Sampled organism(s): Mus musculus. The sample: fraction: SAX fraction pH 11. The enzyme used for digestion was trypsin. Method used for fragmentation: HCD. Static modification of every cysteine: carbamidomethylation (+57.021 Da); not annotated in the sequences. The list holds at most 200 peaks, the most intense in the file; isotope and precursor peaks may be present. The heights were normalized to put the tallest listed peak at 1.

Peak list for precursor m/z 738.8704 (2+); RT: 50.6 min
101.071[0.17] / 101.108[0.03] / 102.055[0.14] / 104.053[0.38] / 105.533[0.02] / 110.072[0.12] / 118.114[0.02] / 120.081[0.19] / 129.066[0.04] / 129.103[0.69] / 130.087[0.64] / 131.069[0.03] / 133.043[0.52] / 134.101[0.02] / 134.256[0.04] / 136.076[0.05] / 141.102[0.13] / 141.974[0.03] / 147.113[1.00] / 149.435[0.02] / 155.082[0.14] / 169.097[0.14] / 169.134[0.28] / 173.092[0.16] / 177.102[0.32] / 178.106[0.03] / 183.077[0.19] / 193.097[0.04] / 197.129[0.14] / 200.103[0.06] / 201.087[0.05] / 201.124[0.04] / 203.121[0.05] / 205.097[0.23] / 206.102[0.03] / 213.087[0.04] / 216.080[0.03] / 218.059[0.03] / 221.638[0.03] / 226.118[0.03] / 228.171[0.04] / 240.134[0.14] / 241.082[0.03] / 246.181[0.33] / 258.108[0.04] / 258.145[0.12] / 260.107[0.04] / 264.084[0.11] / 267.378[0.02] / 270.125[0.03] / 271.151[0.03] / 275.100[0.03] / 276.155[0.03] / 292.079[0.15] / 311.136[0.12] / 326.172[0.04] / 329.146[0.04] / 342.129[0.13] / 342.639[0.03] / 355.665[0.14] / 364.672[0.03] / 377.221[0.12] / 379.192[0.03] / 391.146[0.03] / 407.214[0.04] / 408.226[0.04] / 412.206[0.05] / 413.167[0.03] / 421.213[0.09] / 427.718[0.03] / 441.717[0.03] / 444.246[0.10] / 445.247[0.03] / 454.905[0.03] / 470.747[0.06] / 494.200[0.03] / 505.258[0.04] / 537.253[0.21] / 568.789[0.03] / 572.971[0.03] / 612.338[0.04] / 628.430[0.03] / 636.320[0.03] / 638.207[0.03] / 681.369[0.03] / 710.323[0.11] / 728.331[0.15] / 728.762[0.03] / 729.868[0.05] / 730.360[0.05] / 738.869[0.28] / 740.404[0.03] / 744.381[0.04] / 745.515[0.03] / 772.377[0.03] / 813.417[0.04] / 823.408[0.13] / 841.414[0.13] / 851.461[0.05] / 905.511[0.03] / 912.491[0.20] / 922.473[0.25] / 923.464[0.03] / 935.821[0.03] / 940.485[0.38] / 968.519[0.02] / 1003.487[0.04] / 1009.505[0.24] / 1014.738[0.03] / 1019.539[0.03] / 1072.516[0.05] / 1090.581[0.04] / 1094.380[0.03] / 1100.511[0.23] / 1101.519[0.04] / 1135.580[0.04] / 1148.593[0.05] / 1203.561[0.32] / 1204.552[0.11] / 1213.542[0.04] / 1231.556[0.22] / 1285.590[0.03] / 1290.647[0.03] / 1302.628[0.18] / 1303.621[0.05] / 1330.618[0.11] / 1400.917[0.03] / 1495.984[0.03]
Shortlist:
- EAQENRLVCMVK (98%)
Modified residues: only the fixed ones | Elemental formula: C60H105N19O20S2 | Explained intensity: 67% | Bonds covered: 10 of 11 | From protein: Kinesin family member 13B (Kif13b, A0A286YCV9) | Location: 862-873 | Neutral mass: 1475.726 Da | Order not shown by the fragments: E1-A2
Fragment ions:
- y1 +K, 147.11
- y2 +V, 246.18
- y3 +M, 377.22
- y4 +C, 537.25
- y5 +V, 636.32
- y7 +RL, 905.51
- y8 +N, 1019.54
- y9 +E, 1148.59
- b2 +EA, 201.09
- b3 +Q, 329.15
- b6 +ENR, 728.33
- b6^2, 364.67
- b7 +L, 841.41
- b7^2, 421.21
- b8 +V, 940.49
- b8^2, 470.75
- b9 +C, 1100.51
- b10 +M, 1231.56
- b11 +V, 1330.62
- y1-18, 129.10
- y1-17, 130.09
- y2-18, 228.17
- b2-18, 183.08
- b3-18, 311.14
- b6-18, 710.32
- b6-18^2, 355.67
- b7-18, 823.41
- b7-18^2, 412.21
- b8-18, 922.47
- b8-17, 923.46
- b10-18, 1213.54
- a1, 102.06
- a2, 173.09
- a7, 813.42
- a8, 912.49
- a9, 1072.52
- a10, 1203.56
- a11, 1302.63
- parent-18^2, 729.87
- parent-17^2, 730.36
- parent^2, 738.87
- internal-AQ, 200.10
- internal-QE, 258.11
- internal-VC, 260.11
- internal-CM-28, 264.08
- internal-NR, 271.15
- internal-CM, 292.08
- internal-VCM, 391.15
- imm(Q), 101.07
- imm(K), 101.11
- imm(M), 104.05
- imm(C(cam)), 133.04
- b9 13C, 1101.52
- a11 13C, 1303.62